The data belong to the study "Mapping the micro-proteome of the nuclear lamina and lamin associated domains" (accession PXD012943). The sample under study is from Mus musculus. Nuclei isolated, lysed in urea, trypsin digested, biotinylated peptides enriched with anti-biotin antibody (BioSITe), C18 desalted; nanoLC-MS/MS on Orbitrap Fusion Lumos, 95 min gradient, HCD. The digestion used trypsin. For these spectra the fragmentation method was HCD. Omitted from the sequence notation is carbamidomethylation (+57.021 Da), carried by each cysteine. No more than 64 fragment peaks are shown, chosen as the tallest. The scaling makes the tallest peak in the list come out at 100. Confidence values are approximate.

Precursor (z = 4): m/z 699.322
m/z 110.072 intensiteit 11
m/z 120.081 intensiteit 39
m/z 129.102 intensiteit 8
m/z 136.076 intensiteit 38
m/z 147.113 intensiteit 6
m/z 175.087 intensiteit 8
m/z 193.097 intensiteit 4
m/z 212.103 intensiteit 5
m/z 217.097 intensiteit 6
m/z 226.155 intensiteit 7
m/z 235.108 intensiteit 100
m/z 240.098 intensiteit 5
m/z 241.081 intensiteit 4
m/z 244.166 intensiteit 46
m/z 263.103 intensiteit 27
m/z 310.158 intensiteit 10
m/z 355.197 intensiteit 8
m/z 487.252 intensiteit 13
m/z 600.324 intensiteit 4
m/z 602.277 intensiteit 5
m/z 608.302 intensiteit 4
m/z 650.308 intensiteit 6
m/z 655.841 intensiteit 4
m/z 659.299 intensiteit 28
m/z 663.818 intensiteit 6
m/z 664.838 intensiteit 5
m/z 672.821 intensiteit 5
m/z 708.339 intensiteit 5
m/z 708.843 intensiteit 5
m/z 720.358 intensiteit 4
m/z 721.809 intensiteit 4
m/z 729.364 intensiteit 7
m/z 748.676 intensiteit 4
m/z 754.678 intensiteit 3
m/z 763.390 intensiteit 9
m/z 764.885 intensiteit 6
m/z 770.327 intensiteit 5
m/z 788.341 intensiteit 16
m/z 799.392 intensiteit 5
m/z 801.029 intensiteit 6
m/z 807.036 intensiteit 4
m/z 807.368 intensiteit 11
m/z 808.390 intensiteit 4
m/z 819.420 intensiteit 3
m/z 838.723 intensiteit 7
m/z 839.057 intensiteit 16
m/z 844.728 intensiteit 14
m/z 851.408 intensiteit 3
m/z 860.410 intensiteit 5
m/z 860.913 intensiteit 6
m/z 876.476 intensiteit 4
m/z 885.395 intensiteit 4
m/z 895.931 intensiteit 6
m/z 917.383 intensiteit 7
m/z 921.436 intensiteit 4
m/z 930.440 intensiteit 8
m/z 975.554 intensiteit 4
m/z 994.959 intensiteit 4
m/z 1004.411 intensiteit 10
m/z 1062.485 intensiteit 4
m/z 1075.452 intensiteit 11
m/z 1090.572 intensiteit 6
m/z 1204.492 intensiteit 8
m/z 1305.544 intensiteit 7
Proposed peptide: DFLSAHK[Biotin]IVDHTEASEEGDNEPK
Estimated probability: 85%
Theoretical neutral mass: 2793.2552 Da; Intensity explained: 66%; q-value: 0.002; Protein: Protein Shroom4 (Shroom4, Q1W617); Position in protein: 532-554; Residues the ladder does not order: D1-F2, S4-H6, I8-D10, N20-E21
Annotation: 147.113 = y1 | 244.166 = y2 | 487.252 = y4 | 602.277 = y5 | 659.299 = y6 | 788.341 = y7 | 917.383 = y8 | 1004.411 = y9 | 1075.452 = y10 | 1204.492 = y11 | 1305.544 = y12 | 721.809 = y13++ | 885.395 = y16++ | 1062.485 = y17++ | 807.036 = y20+++ | 844.728 = y21+++ | 263.103 = b2 | 860.410 = b13++ | 895.931 = b14++ | 129.102 = y1-H2O | 226.155 = y2-H2O | 355.197 = y3-H2O | 770.327 = y7-H2O | 851.408 = b13-H2O++ | 930.440 = b15-H2O++ | 994.959 = b16-H2O++ | 235.108 = a2 | 650.308 = int. SAHK[Biotin] | 110.072 = H immonium | 120.081 = F immonium | 860.913 = b13++ 13C